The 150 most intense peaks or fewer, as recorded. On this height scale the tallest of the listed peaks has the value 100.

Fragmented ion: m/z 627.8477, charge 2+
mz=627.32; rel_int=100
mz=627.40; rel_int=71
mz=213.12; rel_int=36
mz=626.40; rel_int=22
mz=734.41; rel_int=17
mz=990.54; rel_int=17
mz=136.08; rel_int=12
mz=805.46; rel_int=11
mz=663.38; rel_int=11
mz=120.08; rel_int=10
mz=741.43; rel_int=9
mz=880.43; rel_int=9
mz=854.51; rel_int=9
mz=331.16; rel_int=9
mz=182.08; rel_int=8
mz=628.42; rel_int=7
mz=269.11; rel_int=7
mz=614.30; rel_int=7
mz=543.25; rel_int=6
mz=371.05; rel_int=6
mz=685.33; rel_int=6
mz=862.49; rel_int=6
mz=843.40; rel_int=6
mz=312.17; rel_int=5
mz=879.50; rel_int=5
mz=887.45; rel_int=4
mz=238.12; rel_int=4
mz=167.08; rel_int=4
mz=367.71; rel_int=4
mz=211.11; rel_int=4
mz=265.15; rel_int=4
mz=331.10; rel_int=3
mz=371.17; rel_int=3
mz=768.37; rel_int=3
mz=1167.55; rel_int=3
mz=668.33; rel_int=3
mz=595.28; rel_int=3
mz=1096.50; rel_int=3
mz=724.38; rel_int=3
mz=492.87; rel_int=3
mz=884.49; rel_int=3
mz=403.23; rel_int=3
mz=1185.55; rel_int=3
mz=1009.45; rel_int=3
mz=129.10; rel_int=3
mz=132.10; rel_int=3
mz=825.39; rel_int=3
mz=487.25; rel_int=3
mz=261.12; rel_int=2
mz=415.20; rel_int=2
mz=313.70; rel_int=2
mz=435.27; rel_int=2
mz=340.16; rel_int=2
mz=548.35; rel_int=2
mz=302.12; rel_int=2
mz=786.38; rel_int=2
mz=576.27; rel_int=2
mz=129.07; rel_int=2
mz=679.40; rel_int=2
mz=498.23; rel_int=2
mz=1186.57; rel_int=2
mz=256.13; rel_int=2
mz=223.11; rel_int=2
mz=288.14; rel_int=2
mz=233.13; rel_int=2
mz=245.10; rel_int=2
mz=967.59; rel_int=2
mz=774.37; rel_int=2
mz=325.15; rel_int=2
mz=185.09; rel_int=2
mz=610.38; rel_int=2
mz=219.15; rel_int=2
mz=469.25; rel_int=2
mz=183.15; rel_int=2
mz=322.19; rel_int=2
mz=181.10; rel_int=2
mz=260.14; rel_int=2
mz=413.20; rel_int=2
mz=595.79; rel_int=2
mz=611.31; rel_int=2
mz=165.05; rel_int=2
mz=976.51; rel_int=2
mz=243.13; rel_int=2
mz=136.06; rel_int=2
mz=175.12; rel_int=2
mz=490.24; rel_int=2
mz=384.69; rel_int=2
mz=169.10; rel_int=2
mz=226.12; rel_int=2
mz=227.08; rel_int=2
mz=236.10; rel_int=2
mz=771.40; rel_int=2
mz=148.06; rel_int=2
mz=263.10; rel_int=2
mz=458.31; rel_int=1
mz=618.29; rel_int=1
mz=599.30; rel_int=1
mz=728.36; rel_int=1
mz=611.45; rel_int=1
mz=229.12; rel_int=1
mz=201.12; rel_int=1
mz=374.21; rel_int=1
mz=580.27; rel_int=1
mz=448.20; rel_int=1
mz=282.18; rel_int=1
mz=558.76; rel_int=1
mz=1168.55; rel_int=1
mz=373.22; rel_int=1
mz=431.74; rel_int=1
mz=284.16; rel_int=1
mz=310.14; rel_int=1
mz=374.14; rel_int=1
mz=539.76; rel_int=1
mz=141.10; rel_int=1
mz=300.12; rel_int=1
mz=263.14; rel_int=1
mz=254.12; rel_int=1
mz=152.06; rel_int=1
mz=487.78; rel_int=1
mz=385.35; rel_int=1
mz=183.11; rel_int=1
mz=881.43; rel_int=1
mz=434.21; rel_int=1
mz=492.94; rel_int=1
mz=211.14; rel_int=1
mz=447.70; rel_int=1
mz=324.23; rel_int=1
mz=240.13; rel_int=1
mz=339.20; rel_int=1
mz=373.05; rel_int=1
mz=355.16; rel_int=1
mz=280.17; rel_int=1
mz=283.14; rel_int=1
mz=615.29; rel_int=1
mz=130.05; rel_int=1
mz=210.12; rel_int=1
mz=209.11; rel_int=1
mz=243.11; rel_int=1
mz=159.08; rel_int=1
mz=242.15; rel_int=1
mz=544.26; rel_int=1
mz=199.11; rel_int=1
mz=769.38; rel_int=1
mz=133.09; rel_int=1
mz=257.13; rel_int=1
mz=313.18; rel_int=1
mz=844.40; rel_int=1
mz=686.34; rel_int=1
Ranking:
1. HALLLDAAGQVF [secure]
Formula: C58H91N15O16 | Calculated mass: 1253.6768 Da | Mass error: +3.2 ppm | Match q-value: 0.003 | Protein's organism: Homo sapiens | Residues whose order the peaks leave open: H1-A2, V11-F12
Labelled peaks: b2 209.11 | int. AGQ 257.13 | y2 265.15 | b3 322.19 | b7 2+ 367.71 | b8 2+ 403.23 | b9 2+ 431.74 | b4 435.27 | b10-NH3 2+ 487.25 | b5 548.35 | b6 663.38 | b7 734.41 | b8 805.46 | b9 862.49 | b10 990.54

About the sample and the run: Organism: Homo sapiens. The sample: strain: C1R.B*35:01; material: B-lymphoblastoid cells; genotype: transfected with HLA-B*35:01; treatment: uninfected; extract: HLA class I peptides immunopurified with W6/32 antibody; fraction: pool 3. The spectra come from peptides that were not subjected to protease digestion. The spectra were recorded on Q Exactive.